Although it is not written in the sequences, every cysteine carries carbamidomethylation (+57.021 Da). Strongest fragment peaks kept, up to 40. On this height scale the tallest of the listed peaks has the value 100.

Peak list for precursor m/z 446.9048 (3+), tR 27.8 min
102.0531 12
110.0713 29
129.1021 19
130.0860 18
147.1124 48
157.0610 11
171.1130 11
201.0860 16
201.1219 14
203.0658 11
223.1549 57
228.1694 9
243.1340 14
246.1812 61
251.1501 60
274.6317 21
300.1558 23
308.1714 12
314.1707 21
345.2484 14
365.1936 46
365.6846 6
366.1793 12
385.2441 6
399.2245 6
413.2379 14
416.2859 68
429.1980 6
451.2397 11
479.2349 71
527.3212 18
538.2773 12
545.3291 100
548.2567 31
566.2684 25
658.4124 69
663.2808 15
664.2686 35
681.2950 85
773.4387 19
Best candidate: HIGGNSDLEAVVK (0.99)
Mods: none | Formula: C57H95N17O20 | Cleavages seen: 11 of 12 | Source protein: Glutaredoxin domain-containing protein (SMACR_03922, A0A8S9A1F4) | Protein positions: 166-178 | Protein's organism: Sordaria macrospora | Precursor neutral mass: 1337.693 Da | Peptide ends: one end was not made by the enzyme
Ions assigned: y1 +K at 147.11 | y2 +V at 246.18 | y3 +V at 345.25 | y4 +A at 416.29 | y5 +E at 545.33 | y6 +L at 658.41 | y7 +D at 773.44 | b2 +HI at 251.15 | b3 +G at 308.17 | b4 +G at 365.19 | b5 +N at 479.23 | b6 +S at 566.27 | b7 +D at 681.30 | y1-H2O at 129.10 | y1-NH3 at 130.09 | y2-H2O at 228.17 | y5-H2O at 527.32 | b6-H2O at 548.26 | b6-H2O²⁺ at 274.63 | b7-H2O at 663.28 | b7-NH3 at 664.27 | a2 at 223.15 | a5 at 451.24 | IG internal at 171.11 | EA internal at 201.09 | SD internal at 203.07 | LE internal at 243.13 | EAV internal at 300.16 | LEA internal at 314.17 | EAVV internal at 399.22 | LEAV internal at 413.24 | DLEA internal at 429.20 | immonium H at 110.07

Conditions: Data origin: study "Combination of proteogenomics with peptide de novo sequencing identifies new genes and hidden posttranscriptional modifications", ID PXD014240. Sample origin: Sordaria macrospora. Recorded for this sample: strain: R19027 (wild type); genotype: wild type; genome: PRJNA391581; material: mycelium; time: 7 days; medium: BMM liquid medium; method: trypsin digestion, pH 8. The digesting enzyme was trypsin.